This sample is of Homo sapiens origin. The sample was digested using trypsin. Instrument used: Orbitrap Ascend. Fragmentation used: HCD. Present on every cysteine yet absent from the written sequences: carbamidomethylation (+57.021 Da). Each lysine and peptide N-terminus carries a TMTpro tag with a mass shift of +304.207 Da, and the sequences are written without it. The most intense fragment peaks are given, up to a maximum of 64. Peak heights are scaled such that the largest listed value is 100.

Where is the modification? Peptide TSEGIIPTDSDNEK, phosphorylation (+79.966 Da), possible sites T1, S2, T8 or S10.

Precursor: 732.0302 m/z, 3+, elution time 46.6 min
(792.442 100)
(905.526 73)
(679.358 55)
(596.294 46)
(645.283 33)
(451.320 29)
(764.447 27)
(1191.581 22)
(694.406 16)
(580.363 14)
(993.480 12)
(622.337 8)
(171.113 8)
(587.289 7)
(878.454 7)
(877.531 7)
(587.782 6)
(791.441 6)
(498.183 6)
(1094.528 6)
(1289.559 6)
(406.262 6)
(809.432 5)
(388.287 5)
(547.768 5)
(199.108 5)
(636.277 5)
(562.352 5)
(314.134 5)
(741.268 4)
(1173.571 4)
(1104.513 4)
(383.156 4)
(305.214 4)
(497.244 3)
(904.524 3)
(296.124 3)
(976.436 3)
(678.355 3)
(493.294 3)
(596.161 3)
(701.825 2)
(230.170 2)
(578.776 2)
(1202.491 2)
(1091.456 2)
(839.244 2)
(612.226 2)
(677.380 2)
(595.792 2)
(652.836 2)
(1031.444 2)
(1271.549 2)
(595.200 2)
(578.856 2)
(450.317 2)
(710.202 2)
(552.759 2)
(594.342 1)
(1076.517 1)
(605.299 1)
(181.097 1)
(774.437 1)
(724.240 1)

Site: S10. Peptide: TSEGIIPTDS[Phospho]DNEK. Judged by y5 at 976.436 and y6 at 1091.456, the fit is to S10 and not to T8. Supporting ion data: b4 at 679.358, b5 at 792.442 and b6 at 905.526. Fit: S10, not S2. When tested against b4 at 679.358, b5 at 792.442 and b6 at 905.526, the placement at S10 holds and the placement at T1 does not.

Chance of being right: 99%
Assignments: {"int(GI)": 171.113, "int(PT-H2O)": 181.097, "int(PT)": 199.108, "int(PTD-H2O)": 296.124, "cleaved tag": 305.214, "int(PTD)": 314.134, "b1": 406.262, "y1": 451.320, "b2": 493.294, "y6-H3PO4²⁺": 497.244, "y7-H3PO4²⁺": 547.768, "y2-H2O": 562.352, "y2": 580.363, "a3": 594.342, "int(PTDS[Phospho]D)": 596.161, "y8-H3PO4²⁺": 596.294, "b3": 622.337, "y8-H2O²⁺": 636.277, "y8²⁺": 645.283, "y9-H3PO4²⁺": 652.836, "y3-NH3": 677.380, "b4": 679.358, "y3": 694.406, "y9²⁺": 701.825, "int(PTDS[Phospho]DN)": 710.202, "a5": 764.447, "b5-H2O": 774.437, "b5": 792.442, "y4": 809.432, "a6": 877.531, "y5-H3PO4": 878.454, "b6": 905.526, "y5": 976.436, "y6-H3PO4": 993.480, "y6": 1091.456, "y7-H3PO4": 1094.528, "y8-H3PO4": 1191.581, "y8-H2O": 1271.549, "y8": 1289.559}